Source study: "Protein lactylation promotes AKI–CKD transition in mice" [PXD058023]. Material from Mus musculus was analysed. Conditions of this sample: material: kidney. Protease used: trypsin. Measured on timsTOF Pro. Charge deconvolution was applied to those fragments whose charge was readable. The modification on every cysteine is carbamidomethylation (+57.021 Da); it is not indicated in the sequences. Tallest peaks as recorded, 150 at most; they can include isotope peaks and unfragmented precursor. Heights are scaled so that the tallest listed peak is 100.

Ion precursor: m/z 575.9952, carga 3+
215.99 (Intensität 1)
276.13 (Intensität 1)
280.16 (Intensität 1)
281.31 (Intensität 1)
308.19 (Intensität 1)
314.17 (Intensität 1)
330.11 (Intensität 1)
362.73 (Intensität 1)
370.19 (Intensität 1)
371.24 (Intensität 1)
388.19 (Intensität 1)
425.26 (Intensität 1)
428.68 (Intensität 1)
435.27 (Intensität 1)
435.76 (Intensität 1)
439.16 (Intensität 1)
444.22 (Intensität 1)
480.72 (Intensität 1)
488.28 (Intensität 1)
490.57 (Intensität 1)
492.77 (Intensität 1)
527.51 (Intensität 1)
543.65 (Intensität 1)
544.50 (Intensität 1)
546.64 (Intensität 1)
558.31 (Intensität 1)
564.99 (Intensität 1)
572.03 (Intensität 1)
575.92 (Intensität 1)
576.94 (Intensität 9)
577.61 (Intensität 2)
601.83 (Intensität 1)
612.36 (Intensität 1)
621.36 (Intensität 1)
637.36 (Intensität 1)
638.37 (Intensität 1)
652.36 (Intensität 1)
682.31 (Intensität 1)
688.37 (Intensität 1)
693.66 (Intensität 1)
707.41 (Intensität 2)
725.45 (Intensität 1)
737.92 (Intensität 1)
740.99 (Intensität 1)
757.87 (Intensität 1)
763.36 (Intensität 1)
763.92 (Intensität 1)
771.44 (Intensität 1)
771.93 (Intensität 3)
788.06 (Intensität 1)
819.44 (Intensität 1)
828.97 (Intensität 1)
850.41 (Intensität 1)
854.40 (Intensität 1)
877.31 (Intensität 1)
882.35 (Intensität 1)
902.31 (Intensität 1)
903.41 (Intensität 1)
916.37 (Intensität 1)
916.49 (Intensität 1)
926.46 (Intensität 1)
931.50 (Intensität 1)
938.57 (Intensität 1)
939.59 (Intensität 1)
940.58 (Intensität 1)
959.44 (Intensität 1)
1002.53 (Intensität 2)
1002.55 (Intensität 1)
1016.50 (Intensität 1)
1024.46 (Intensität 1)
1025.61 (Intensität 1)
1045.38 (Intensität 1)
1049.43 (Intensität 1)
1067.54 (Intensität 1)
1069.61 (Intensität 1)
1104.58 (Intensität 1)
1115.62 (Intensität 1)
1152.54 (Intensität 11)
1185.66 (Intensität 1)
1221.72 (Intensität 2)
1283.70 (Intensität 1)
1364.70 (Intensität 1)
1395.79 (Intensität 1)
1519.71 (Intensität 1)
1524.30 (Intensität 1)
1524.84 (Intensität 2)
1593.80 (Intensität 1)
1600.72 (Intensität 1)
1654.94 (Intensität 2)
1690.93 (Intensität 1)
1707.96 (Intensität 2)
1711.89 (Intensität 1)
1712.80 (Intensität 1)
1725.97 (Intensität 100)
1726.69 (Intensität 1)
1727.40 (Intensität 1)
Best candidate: ALEHLHSK[hydroxyisobutyryl]LSVIHR
Est. probability: 0.30
Neutral mass: 1724.964 Da
Fragment assignments: 314.17 [b3], 362.73 [y6++], 425.26 [y3], 492.77 [b8-H2O++], 558.31 [b9++], 601.83 [b10++], 638.37 [y10++], 707.41 [y6-NH3], 771.44 [y12++], 819.44 [y13-NH3++], 938.57 [y7], 1002.53 [b8], 1025.61 [y8], 1115.62 [b9], 1283.70 [b11-H2O], 1395.79 [y11-NH3], 1524.84 [y12-NH3], 1654.94 [y13], 1725.97 [prec]